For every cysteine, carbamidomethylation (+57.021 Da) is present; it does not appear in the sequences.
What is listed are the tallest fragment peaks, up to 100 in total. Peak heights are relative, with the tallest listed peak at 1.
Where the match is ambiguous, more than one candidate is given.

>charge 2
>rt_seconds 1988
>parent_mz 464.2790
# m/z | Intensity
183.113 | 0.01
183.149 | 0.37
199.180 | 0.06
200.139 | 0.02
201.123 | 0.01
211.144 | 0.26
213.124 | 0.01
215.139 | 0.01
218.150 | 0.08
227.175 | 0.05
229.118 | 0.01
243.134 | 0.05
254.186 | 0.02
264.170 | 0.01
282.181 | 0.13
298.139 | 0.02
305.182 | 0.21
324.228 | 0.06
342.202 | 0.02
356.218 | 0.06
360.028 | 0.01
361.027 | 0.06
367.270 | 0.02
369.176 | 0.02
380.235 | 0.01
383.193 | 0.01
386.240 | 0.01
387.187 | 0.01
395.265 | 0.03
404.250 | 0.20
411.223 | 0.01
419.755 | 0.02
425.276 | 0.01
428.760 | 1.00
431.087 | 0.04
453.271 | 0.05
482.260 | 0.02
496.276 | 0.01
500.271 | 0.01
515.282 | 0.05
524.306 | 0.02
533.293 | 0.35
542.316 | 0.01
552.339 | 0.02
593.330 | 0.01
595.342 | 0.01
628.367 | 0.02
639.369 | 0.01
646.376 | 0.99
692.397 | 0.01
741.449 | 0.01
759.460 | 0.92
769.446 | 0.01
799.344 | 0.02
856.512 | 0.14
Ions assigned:
218.150	y2
305.182	y3
404.250	y4
533.293	y5
646.376	y6
759.460	y7
380.235	y7²⁺
856.512	y8
428.760	y8²⁺
282.181	b3
395.265	b4
524.306	b5
200.139	y2-H2O
201.123	y2-NH3
386.240	y4-H2O
515.282	y5-H2O
628.367	y6-H2O
741.449	y7-H2O
419.755	y8-H2O²⁺
264.170	b3-H2O
692.397	b7-H2O
254.186	a3
367.270	a4
183.149	int PL-CO
199.180	int LL-CO
211.144	int PL
215.139	int LE-CO
227.175	int LL
229.118	int EV
243.134	int LE
324.228	int PLL
342.202	int LEV
356.218	int LLE
387.187	int EVSA
453.271	int PLLE
552.339	int PLLEV
639.369	int PLLEVS
Candidate peptides: {"APLLEVSAK": "99%"}
Modifications: none | Precursor error: -0.3 ppm | Share of listed intensity explained: 94% | Source protein: Exocyst complex component SEC5 (CTHT_0033650, G0S5U5) | Protein positions: 243-251 | Protein's organism: Chaetomium thermophilum | Neutral mass: 926.543 Da | Stretches of unproven order: A8-K9

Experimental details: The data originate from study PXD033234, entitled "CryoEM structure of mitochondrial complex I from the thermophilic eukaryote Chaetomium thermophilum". The sample was taken from Thermochaetoides thermophila. Sample details: material: purified mitochondrial complex I. Digestion of the proteins employed trypsin. Measured on Orbitrap Fusion Lumos (HCD).